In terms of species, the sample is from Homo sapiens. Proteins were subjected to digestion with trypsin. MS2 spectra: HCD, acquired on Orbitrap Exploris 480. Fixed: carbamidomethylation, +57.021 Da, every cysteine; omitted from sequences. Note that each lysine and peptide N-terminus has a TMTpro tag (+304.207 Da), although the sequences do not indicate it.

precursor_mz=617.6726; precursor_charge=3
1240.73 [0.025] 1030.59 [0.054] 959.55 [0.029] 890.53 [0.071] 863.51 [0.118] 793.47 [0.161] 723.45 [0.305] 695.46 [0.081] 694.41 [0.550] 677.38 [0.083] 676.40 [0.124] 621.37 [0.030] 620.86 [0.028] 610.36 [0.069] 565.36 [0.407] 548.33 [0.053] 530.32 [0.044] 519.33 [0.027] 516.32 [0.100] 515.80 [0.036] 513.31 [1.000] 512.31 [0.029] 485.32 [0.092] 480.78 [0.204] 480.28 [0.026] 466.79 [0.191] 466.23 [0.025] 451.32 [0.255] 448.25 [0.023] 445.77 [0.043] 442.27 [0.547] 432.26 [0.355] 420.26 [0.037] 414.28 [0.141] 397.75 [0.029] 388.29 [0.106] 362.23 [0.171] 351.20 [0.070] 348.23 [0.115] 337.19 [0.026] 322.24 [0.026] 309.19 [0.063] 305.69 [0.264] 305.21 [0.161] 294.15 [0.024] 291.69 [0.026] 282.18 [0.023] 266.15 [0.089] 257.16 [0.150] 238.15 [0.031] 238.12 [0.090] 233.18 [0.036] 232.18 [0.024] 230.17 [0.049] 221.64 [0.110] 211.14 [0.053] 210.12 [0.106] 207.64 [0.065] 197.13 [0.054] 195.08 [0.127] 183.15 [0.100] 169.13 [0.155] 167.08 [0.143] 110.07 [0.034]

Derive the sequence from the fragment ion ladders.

A precursor at m/z 617.6726 with charge 3+ means a neutral mass of 1849.996 Da.

In the y series, reading runs from the C-terminus and begins at water plus a proton (19.018):
y1 451.32: +432.30 = K(+304.21)
y2 565.36: +114.04 = N
y3 694.41: +129.05 = E
y4 793.47: +99.06 = V
y5 890.53: +97.06 = P
Going from the last y ion to the whole peptide (MH+): 960.47 = an unassigned stretch

b fragments, read from the N-terminus, starting with one proton (1.007):
b1 442.27: +441.26 = H with the terminal +304.21
b2 513.31: +71.04 = A
b3 610.36: +97.05 = P
b4 723.45: +113.09 = L/I

Across the two ladders, b 723.45 to the complement of y 890.53: 238.03 = an unassigned stretch

The steps fix HAPL[238.03]PVENK, where a mass stands for residues that they leave open. L = Leu or Ile.

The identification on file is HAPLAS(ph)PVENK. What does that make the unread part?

238.03 Da is AS(ph), whose residues add up to 238.035.
The peptide's calculated mass is 1849.995 Da.

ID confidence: 0.99
Matched peaks: 110.07 = imm H, 169.13 = internal PV-CO, 183.15 = internal PL-CO, 197.13 = internal PV, 211.14 = internal PL, 221.64 = b1^2, 257.16 = b2^2, 282.18 = internal APL, 305.21 = whole tag, 305.69 = b3^2, 362.23 = b4^2, 397.75 = b5^2, 414.28 = a1, 432.26 = b6-H3PO4^2, 442.27 = b1, 445.77 = y5^2, 451.32 = y1, 480.28 = y6-H3PO4^2, 480.78 = b7-H3PO4^2, 485.32 = a2, 513.31 = b2, 515.80 = y7-H3PO4^2, 530.32 = b8-H3PO4^2, 548.33 = y2-NH3, 565.36 = y2, 610.36 = b3, 620.86 = y9-H3PO4^2, 621.37 = y9-H3PO4^2+i, 676.40 = y3-H2O, 677.38 = y3-NH3, 694.41 = y3, 723.45 = b4, 793.47 = y4, 863.51 = b6-H3PO4, 890.53 = y5, 959.55 = y6-H3PO4, 1030.59 = y7-H3PO4, 1240.73 = y9-H3PO4